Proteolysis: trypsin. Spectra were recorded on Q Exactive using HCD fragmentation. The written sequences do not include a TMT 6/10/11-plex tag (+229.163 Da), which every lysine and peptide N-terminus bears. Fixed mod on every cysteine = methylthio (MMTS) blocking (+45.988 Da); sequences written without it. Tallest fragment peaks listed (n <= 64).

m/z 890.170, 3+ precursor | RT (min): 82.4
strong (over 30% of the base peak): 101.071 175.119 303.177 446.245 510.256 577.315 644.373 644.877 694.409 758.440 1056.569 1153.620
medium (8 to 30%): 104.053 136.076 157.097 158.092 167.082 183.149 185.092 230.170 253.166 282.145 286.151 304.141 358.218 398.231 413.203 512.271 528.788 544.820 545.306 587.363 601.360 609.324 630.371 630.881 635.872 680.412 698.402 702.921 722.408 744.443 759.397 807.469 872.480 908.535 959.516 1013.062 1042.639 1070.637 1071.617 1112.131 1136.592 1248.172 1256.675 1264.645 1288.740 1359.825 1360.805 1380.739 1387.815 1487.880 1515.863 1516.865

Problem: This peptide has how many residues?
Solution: Residue count: 21.

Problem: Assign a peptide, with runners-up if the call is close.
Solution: TDLRPIYISVQPPSLDVLEQR 99%

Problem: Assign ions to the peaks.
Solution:
101.071  imm. Q
136.076  imm. Y
157.097  int. PS-28
158.092  y1-17
167.082  int. PS-18
175.119  y1
185.092  int. PS
230.170  intact tag
282.145  int. PPS
286.151  y2-17
303.177  y2
358.218  b4(2+)
398.231  b5-17(2+)
413.203  int. PSLD
446.245  b2
510.256  int. PPSLD
512.271  int. PSLDV
528.788  y9(2+)
544.820  b7(2+)
545.306  y4
577.315  y10(2+)
601.360  b8(2+)
609.324  int. PPSLDV
635.872  b9-18(2+)
644.373  y5
644.877  b9(2+)
694.409  b10(2+)
698.402  b4-17
758.440  b11(2+)
759.397  y6
872.480  y7
908.535  b6-17
959.516  y8
1013.062  b16(2+)
1056.569  y9
1112.131  y19(2+)
1136.592  y10-17
1153.620  y10
1264.645  y11-17
1288.740  b9
1359.825  a10
1380.739  y12
1387.815  b10
1487.880  a11
1515.863  b11
1516.865  b11 M+1

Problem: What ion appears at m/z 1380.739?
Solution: That's y12 at m/z 1380.739, in other words the last 12 residues (VQPPSLDVLEQR), charge 1+.

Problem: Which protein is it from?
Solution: Guanylate kinase (GUK1, G1TZ26), residues 134 to 154.

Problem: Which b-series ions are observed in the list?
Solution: b2, b4, b7, b8, b9, b10, b11 and b16.

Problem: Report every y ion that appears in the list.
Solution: y1, y2, y4, y5, y6, y7, y8, y9, y10, y12 and y19.